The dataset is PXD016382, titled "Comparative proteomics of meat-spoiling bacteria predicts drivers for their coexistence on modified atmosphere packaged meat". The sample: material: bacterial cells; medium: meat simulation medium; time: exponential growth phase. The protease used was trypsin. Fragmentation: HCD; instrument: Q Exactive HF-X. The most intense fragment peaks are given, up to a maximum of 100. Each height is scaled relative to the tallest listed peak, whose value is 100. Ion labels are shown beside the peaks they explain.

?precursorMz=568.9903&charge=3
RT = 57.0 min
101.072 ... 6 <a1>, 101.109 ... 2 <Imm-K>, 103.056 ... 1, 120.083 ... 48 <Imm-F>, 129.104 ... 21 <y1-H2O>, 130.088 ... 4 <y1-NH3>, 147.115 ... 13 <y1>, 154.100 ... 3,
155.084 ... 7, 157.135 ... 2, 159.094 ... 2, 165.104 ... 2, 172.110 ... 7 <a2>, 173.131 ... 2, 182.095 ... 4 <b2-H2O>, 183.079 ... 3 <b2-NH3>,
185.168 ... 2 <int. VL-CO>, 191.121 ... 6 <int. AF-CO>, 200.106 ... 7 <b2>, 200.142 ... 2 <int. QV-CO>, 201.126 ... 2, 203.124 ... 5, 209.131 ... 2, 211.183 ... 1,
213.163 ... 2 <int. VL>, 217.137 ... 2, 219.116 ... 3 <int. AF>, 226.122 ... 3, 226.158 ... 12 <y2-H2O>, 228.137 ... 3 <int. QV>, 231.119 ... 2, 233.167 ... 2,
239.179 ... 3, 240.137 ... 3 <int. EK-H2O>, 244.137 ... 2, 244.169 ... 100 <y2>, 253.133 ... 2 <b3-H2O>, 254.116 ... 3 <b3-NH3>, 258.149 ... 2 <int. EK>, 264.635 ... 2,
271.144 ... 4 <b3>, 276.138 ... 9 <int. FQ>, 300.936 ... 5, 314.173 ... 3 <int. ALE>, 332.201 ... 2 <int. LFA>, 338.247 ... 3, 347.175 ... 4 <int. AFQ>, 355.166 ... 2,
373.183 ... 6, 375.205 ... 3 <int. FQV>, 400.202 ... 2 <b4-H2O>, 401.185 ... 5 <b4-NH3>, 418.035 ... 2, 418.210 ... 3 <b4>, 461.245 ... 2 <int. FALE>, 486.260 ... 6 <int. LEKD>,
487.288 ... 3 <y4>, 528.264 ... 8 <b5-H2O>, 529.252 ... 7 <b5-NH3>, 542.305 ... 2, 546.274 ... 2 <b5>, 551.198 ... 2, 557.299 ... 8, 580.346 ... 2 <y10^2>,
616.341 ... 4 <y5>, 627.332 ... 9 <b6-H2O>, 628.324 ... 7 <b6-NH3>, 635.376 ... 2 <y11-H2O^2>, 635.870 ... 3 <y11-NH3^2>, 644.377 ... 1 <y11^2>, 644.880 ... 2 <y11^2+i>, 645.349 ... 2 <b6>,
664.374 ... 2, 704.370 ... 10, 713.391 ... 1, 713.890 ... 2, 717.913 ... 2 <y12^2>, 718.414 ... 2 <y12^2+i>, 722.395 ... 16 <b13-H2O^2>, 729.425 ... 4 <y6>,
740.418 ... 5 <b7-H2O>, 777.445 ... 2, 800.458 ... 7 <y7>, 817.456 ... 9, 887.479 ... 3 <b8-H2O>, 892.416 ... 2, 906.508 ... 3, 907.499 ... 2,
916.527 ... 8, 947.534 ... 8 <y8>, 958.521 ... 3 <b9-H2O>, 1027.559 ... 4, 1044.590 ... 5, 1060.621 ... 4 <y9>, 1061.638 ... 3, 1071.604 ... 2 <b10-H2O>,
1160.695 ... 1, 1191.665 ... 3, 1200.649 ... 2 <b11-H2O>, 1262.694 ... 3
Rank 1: QAAFQVLFALEKDPK, firm
Modifications: none
Elemental formula: C80H125N19O22
Monoisotopic mass: 1703.9247 Da
Precursor mass error: +14.3 ppm
Residues whose order the peaks leave open: Q1-A2, K12-D13